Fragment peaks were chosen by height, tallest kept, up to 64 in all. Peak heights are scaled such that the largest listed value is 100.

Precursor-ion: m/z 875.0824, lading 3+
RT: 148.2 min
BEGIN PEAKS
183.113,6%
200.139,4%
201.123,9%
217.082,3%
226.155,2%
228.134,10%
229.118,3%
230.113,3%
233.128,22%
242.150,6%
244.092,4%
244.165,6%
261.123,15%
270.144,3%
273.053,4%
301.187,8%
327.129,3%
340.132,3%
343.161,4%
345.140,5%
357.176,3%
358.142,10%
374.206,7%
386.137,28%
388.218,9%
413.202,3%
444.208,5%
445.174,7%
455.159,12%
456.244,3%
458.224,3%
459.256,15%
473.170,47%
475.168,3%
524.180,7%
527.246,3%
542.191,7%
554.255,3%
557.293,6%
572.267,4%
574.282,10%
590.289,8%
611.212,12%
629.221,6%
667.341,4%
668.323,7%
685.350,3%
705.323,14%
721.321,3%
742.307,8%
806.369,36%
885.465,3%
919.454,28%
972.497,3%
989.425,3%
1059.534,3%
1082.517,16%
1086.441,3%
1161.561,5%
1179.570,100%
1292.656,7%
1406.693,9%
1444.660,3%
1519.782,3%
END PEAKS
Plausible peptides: {"C[Pyro-carbamidomethyl]ELSSSLQTDINLPYLTMDASGPK": 0.75}
Identified fragments:
| m/z | ion |
|---|---|
| 183.113 | int LS-H2O |
| 200.139 | int IN-CO |
| 201.123 | int LS |
| 217.082 | int TD |
| 226.155 | y2-H2O |
| 228.134 | int IN |
| 229.118 | int DI |
| 230.113 | int QT |
| 233.128 | int PY-CO |
| 242.150 | int LQ |
| 244.165 | y2 |
| 261.123 | int PY |
| 273.053 | b2 |
| 301.187 | y3 |
| 327.129 | int QTD-H2O |
| 343.161 | int DIN |
| 345.140 | int QTD |
| 358.142 | a3 |
| 374.206 | int LPY |
| 386.137 | b3 |
| 388.218 | y4 |
| 444.208 | int TDIN |
| 445.174 | a4 |
| 455.159 | b4-H2O |
| 456.244 | int DINL |
| 458.224 | int LQTD |
| 459.256 | y5 |
| 473.170 | b4 |
| 542.191 | b5-H2O |
| 574.282 | y6 |
| 590.289 | y11²⁺ |
| 629.221 | b6-H2O |
| 705.323 | y7 |
| 721.321 | int PYLTMD |
| 742.307 | b7-H2O |
| 806.369 | y8 |
| 919.454 | y9 |
| 989.425 | b9 |
| 1082.517 | y10 |
| 1086.441 | b10-H2O |
| 1161.561 | y11-H2O |
| 1179.570 | y11 |
| 1292.656 | y12 |
| 1406.693 | y13 |
| 1444.660 | b13 |
| 1519.782 | y14 |

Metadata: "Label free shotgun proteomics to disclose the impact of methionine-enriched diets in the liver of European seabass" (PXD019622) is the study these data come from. Sampled organism(s): Dicentrarchus labrax. Sample conditions: material: liver; time: 85 days of feeding. The peptides result from digestion with trypsin. Note that the instrument was Q Exactive.